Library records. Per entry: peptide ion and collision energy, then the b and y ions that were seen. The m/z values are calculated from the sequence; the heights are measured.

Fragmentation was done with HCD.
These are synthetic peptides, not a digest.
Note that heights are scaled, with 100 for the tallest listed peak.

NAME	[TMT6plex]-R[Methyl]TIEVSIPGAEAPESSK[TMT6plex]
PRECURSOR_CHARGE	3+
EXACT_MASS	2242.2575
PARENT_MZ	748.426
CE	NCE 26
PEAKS
376.276 / 6 <y1>
388.721 / 59 <y5^2+>
421.768 / 2 <b5^2+>
424.240 / 14 <y6^2+>
463.308 / 7 <y2>
465.285 / 12 <b6^2+>
488.761 / 1 <y7^2+>
521.827 / 43 <b7^2+>
550.340 / 15 <y3>
570.353 / 3 <b8^2+>
598.864 / 8 <b9^2+>
601.317 / 80 <y10^2+>
634.382 / 15 <b10^2+>
657.859 / 3 <y11^2+>
679.382 / 8 <y4>
698.904 / 52 <b11^2+>
734.422 / 100 <b12^2+>
776.435 / 99 <y5>
782.948 / 1 <b13^2+>
842.530 / 1 <b5>
847.472 / 19 <y6>
890.986 / 2 <b15^2+>
929.562 / 6 <b6>
976.515 / 8 <y7>
1042.646 / 45 <b7>
1047.552 / 2 <y8>
1104.573 / 3 <y9>
1201.626 / 18 <y10>
1267.757 / 2 <b10>
1396.800 / 5 <b11>
1467.837 / 14 <b12>

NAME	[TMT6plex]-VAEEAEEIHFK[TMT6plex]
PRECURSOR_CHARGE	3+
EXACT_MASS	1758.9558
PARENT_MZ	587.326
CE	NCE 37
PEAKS
329.239 / 10 <b1>
330.705 / 50 <y3^2+>
376.276 / 44 <y1>
387.247 / 4 <y4^2+>
400.276 / 6 <b2>
451.768 / 1 <y5^2+>
516.290 / 1 <y6^2+>
523.344 / 100 <y2>
529.318 / 16 <b3>
551.808 / 1 <y7^2+>
619.317 / 3 <b9^2+>
658.361 / 35 <b4>
660.403 / 44 <y3>
716.370 / 2 <y10^2+>
729.398 / 32 <b5>
773.487 / 6 <y4>
858.441 / 41 <b6>
902.530 / 3 <y5>
987.483 / 64 <b7>
1031.572 / 2 <y6>
1100.567 / 15 <b8>
1102.609 / 2 <y7>

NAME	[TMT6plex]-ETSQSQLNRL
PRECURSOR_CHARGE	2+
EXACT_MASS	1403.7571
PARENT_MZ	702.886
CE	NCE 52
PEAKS
132.102 / 2 <y1>
288.203 / 16 <y2>
359.213 / 100 <b1>
402.246 / 24 <y3>
460.260 / 64 <b2>
515.330 / 8 <y4>
547.292 / 82 <b3>
643.389 / 3 <y5>
675.351 / 70 <b4>
730.421 / 4 <y6>
762.383 / 32 <b5>
890.442 / 12 <b6>
945.511 / 4 <y8>
1046.559 / 5 <y9>

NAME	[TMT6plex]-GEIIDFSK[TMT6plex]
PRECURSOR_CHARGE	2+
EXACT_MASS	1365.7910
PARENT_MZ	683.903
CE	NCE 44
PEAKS
287.192 / 17 <b1>
376.276 / 21 <y1>
416.234 / 100 <b2>
463.308 / 17 <y2>
529.318 / 44 <b3>
610.376 / 31 <y3>
642.402 / 13 <b4>
725.403 / 14 <y4>
757.429 / 52 <b5>
838.487 / 8 <y5>
904.498 / 5 <b6>
951.571 / 4 <y6>
991.530 / 3 <b7>

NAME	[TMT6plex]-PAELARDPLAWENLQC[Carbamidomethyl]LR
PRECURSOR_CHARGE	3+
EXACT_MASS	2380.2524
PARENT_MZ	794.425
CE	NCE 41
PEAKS
175.119 / 100 <y1>
288.203 / 19 <y2>
398.260 / 26 <b2>
434.266 / 30 <b6^2+>
448.234 / 16 <y3>
491.780 / 96 <b7^2+>
527.303 / 76 <b3>
540.306 / 7 <b8^2+>
576.292 / 15 <y4>
596.848 / 23 <b9^2+>
632.367 / 35 <b10^2+>
640.387 / 52 <b4>
689.376 / 15 <y5>
711.424 / 47 <b5>
725.406 / 23 <b11^2+>
789.927 / 32 <b12^2+>
803.419 / 45 <y6>
846.949 / 40 <b13^2+>
903.491 / 8 <b14^2+>
932.462 / 27 <y7>
967.520 / 8 <b15^2+>
982.552 / 10 <b7>
1104.078 / 14 <b17^2+>
1118.541 / 24 <y8>
1189.578 / 20 <y9>
1399.715 / 55 <y11>